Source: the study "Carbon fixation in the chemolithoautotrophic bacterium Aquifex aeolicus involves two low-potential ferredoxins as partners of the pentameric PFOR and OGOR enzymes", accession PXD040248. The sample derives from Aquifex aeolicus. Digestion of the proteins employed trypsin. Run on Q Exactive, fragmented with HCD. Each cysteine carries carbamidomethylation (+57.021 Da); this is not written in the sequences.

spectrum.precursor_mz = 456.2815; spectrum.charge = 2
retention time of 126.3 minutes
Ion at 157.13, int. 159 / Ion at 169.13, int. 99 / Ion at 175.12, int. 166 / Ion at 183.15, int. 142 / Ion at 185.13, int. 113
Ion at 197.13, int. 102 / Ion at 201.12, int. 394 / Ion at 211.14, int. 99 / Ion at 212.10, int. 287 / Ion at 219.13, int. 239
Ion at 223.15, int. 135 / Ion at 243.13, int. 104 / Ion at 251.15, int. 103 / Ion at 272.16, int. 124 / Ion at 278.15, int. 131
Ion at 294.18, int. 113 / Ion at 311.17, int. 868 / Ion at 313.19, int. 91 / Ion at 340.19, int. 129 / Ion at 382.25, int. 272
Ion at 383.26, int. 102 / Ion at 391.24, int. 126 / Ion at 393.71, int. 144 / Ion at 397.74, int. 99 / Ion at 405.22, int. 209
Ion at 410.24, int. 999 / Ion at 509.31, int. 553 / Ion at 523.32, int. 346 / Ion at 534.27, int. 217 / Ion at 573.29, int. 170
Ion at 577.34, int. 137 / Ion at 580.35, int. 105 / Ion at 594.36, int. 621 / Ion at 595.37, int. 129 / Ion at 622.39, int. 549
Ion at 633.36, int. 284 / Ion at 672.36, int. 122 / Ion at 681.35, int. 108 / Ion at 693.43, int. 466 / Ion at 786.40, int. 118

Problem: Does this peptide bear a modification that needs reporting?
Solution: No modification to report.

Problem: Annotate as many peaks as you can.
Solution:
mz,ion
219.13,y2 +LS
197.13,b2 +VP
311.17,b3 +N
410.24,b4 +V
509.31,b5 +V
622.39,b6 +I
693.43,b7 +A
201.12,y2-H2O
272.16,y3-H2O
169.13,a2
382.25,a4
157.13,internal IA-CO
185.13,internal IA
212.10,internal PN
313.19,internal NVV
383.26,internal VVIA
523.32,internal PNVVI
594.36,internal PNVVIA

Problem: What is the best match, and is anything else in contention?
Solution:
#1 VPNVVIALS [0.99]

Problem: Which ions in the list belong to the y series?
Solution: y2.